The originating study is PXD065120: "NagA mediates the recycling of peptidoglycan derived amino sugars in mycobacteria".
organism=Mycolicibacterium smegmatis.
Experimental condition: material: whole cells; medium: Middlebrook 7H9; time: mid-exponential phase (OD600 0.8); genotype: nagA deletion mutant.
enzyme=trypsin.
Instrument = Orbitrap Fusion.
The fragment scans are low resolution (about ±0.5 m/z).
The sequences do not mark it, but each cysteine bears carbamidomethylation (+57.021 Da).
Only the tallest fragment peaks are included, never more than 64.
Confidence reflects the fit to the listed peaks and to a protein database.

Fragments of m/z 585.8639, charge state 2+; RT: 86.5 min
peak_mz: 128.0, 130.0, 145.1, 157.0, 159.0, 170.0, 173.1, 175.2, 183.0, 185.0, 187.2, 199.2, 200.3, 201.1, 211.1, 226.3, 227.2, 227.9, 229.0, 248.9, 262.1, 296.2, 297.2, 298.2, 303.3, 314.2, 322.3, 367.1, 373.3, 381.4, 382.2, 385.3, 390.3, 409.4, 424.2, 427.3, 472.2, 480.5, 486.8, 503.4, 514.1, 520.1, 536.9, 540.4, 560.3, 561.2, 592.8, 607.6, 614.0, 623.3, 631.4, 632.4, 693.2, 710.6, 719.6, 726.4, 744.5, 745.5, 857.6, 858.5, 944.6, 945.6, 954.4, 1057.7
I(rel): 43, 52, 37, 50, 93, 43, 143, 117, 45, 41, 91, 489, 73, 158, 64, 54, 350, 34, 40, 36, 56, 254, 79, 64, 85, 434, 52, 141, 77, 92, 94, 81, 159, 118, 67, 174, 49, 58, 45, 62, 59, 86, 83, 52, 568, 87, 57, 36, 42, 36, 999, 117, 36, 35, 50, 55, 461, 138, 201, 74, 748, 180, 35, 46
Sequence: LLSLLAGISGAR, firm, 99%
Formula: C52H95N15O15 | Calculated mass: 1169.7132 Da | Explained intensity: 70% | Bonds covered: 10 of 11 | Measured neutral mass: 1169.713 Da | Stretches of unproven order: G10-A11
Assignments:
m/z 175.2: y1
m/z 199.2: a2
m/z 227.2: b2
m/z 296.2: b3-H2O
m/z 303.3: y3
m/z 314.2: b3
m/z 390.3: y4
m/z 409.4: b4-H2O
m/z 427.3: b4
m/z 503.4: y5
m/z 540.4: b5
m/z 560.3: y6
m/z 561.2: y6 M+1
m/z 631.4: y7
m/z 632.4: y7 M+1
m/z 726.4: y8-H2O
m/z 744.5: y8
m/z 745.5: y8 M+1
m/z 857.6: y9
m/z 858.5: y9 M+1
m/z 944.6: y10
m/z 945.6: y10 M+1
m/z 1057.7: y11